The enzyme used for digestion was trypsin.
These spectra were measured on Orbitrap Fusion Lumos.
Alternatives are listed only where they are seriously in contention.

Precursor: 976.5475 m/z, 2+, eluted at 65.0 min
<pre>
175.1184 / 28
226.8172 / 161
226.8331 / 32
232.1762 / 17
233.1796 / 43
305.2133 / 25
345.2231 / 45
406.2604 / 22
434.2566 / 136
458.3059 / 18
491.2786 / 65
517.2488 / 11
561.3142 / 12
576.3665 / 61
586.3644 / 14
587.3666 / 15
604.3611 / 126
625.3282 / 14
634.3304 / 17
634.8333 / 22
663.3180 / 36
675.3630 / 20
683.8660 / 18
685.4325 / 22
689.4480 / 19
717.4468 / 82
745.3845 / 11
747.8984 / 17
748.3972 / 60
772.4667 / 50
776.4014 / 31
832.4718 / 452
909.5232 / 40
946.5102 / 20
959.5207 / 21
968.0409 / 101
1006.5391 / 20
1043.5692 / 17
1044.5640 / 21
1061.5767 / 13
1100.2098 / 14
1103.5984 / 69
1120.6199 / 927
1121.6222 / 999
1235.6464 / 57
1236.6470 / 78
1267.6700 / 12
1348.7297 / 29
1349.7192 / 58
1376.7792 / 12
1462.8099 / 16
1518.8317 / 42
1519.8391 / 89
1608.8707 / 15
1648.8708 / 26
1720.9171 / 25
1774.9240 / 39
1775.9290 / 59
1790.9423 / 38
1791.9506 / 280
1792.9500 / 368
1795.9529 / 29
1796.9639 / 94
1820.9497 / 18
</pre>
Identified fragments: 175.1184 = y1; 345.2231 = y3; 458.3059 = y4; 586.3644 = y5; 685.4325 = y6; 772.4667 = y7; 909.5232 = y8; 1120.6199 = y10; 1235.6464 = y11; 1348.7297 = y12; 1518.8317 = y14; 434.2566 = b1; 491.2786 = b2; 604.3611 = b3; 717.4468 = b4; 832.4718 = b5; 1043.5692 = b7; 1267.6700 = b9; 634.3304 = b9(2+); 683.8660 = b10(2+); 747.8984 = b11(2+); 1006.5391 = y9-17; 1103.5984 = y10-17; 625.3282 = b9-18(2+); 406.2604 = a1; 576.3665 = a3; 689.4480 = a4; 968.0409 = precursor-17(2+); 663.3180 = internal PNHSVQ; 305.2133 = whole tag; 634.8333 = b9(2+) M+1; 1044.5640 = b7 M+1; 1121.6222 = y10 M+1; 1236.6470 = y11 M+1
Possible sequences:
1. [TMTpro]-EGLIDPNHSVQIGIR - 99%
PTMs: a TMTpro tag on the N-terminus
Calculated monoisotopic mass: 1951.0812 Da
Cleavages seen: 12 of 14
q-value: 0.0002
Observed mass: 1951.080 Da